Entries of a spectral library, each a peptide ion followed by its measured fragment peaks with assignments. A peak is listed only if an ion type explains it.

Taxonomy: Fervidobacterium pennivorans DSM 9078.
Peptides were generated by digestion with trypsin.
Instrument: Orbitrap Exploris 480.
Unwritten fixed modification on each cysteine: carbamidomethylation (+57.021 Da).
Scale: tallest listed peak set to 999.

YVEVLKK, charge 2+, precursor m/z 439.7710
```text
[129.102 678] (y1-H2O)
[130.086 83] (y1-NH3)
[136.075 999] (Imm-Y)
[147.113 132] (y1)
[201.123 76] (internal VE-CO)
[229.118 102] (internal VE)
[235.144 620] (a2)
[242.187 93] (internal LK)
[263.139 131] (b2)
[275.208 104] (y2)
[328.187 45] (internal VEV)
[388.291 75] (y3)
[392.183 42] (b3)
[487.358 71] (y4)
[598.392 76] (y5-H2O)
[616.401 348] (y5)
[715.469 118] (y6)
```
Reliability: 0.99

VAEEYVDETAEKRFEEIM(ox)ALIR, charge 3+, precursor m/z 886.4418
```text
[120.081 238] (Imm-F)
[136.076 249] (Imm-Y)
[143.118 669] (a2)
[171.113 999] (b2)
[173.092 98] (internal TA)
[175.119 345] (y1)
[201.086 269] (internal AE)
[259.092 303] (internal EE)
[300.155 336] (b3)
[330.129 263] (internal AEE)
[429.198 221] (b4)
[493.190 118] (internal AEEY)
[564.265 128] (a5)
[592.258 150] (b5)
[711.400 133] (y11 2+)
[811.435 107] (y13 2+)
[829.961 106] (y14-CH4SO 2+)
[861.963 224] (y14 2+)
[894.487 205] (y15-CH4SO 2+)
[926.487 358] (y15 2+)
[951.998 600] (y16-CH4SO 2+)
[983.999 869] (y16 2+)
[1001.534 479] (y17-CH4SO 2+)
[1033.534 714] (y17 2+)
[1083.072 498] (y18-CH4SO 2+)
[1115.068 620] (y18 2+)
[1147.591 331] (y19-CH4SO 2+)
[1171.082 125] (y19-NH3 2+)
[1179.589 339] (y19 2+)
[1212.111 278] (y20-CH4SO 2+)
[1244.108 297] (y20 2+)
[1279.630 195] (y21 2+)
```
Reliability: 0.99

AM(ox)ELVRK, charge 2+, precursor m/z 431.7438
```text
[129.102 999] (y1-H2O)
[130.086 420] (y1-NH3)
[147.113 778] (y1)
[155.081 281] (b2-CH4SO)
[219.079 124] (b2)
[303.214 109] (y2)
[364.227 225] (y6-CH4SO 2+)
[396.224 140] (y6 2+)
[399.746 371] (prec-CH4SO 2+)
[402.284 131] (y3)
[515.366 264] (y4)
[644.409 759] (y5)
```
Reliability: 0.99